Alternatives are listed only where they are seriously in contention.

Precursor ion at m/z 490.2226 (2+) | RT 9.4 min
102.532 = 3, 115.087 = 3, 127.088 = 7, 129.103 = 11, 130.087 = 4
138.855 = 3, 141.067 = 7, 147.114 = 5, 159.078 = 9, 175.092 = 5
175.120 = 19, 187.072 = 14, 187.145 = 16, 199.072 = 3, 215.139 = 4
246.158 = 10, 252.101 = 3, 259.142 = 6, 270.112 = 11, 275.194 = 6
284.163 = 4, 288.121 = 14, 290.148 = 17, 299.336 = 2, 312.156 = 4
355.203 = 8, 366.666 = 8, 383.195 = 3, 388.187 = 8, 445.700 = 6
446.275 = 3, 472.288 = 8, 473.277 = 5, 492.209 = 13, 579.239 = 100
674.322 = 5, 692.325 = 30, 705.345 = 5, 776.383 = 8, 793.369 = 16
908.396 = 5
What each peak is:
175.120: y1
290.148: y2
492.209: y4
579.239: y5
692.325: y6
793.369: y7
908.396: y8
187.072: b2
288.121: b3
388.187: y7-H2O++
445.700: y8-H2O++
270.112: b3-H2O
383.195: b4-H2O
159.078: a2
187.145: int TL-CO
215.139: int TL
Best candidate: ADTLSSDDR (confidence 99%)
Chemical formula: C37H62N12O19
Calculated monoisotopic mass: 978.4254 Da
Intensity explained: 68%
Observed mass: 978.431 Da

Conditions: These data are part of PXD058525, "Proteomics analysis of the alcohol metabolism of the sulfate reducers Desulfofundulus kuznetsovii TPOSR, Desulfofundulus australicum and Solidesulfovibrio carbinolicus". Conditions of this sample: material: cells; genotype: wild type; treatment: electron donor: methanol; dose: 20 mM; medium: sulfate basal medium with cobalt and vitamin B12; time: mid-exponential phase. Cleavage enzyme: trypsin. Setup: Orbitrap Exploris 480, HCD.